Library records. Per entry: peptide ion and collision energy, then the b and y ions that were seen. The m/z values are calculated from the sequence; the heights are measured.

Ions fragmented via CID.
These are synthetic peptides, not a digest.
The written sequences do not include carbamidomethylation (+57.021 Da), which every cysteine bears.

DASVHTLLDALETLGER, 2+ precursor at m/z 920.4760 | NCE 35
[274.10,1] b3
[304.16,1] y2
[361.18,9] y3
[373.17,1] b4
[419.23,1] b8 2+
[474.27,7] y4
[502.26,1] y9 2+
[510.23,20] b5
[512.26,1] b10 2+
[575.31,29] y5
[611.28,25] b6
[615.34,1] y11 2+
[633.32,2] b12 2+
[665.86,1] y12 2+
[683.85,1] b13 2+
[704.36,31] y6
[724.36,27] b7
[734.39,79] y13 2+
[740.39,1] b14 2+
[783.93,8] y14 2+
[817.44,24] y7
[827.44,14] y15 2+
[833.42,1] b16 2+
[837.45,37] b8
[862.96,50] y16 2+
[888.48,79] y8
[952.47,39] b9
[1003.51,88] y9
[1023.51,20] b10
[1116.59,100] y10
[1136.59,19] b11
[1229.67,77] y11
[1265.64,19] b12
[1330.72,89] y12
[1366.68,4] b13
[1467.78,32] y13
[1479.77,5] b14
[1536.79,2] b15
[1566.85,1] y14
[1653.88,1] y15
[1665.83,4] b16

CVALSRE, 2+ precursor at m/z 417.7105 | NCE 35
[148.06,1] y1
[260.11,31] b2
[288.16,1] y5 2+
[304.16,2] y2
[331.14,19] b3
[337.70,1] y6 2+
[344.18,8] b6 2+
[391.19,21] y3
[444.23,5] b4
[504.28,21] y4
[531.26,1] b5
[575.31,100] y5
[674.38,1] y6
[687.36,3] b6

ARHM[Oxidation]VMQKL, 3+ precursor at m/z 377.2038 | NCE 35
[132.10,5] y1
[183.11,2] b3 2+
[228.15,2] b2
[256.62,9] b4 2+
[260.15,5] y4 2+
[260.20,5] y2
[306.16,15] b5 2+
[365.20,100] b3
[371.68,19] b6 2+
[388.26,3] y3
[435.71,8] b7 2+
[451.73,4] y7 2+
[499.75,26] b8 2+
[512.24,2] b4
[519.30,9] y4
[529.78,1] y8 2+
[611.31,2] b5
[618.36,4] y5
[742.35,1] b6
[765.40,1] y6
[870.41,2] b7
[902.46,1] y7

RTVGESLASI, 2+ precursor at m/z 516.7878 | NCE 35
[219.13,46] y2
[258.16,2] b2
[272.15,5] b5 2+
[290.17,11] y3
[357.22,3] b3
[372.21,3] b7 2+
[403.26,3] y4
[407.72,30] b8 2+
[414.25,1] b4
[451.24,100] b9 2+
[490.29,18] y5
[543.29,17] b5
[619.33,1] y6
[630.32,6] b6
[676.35,3] y7
[743.40,30] b7
[775.42,2] y8
[814.44,94] b8
[876.47,1] y9
[901.47,34] b9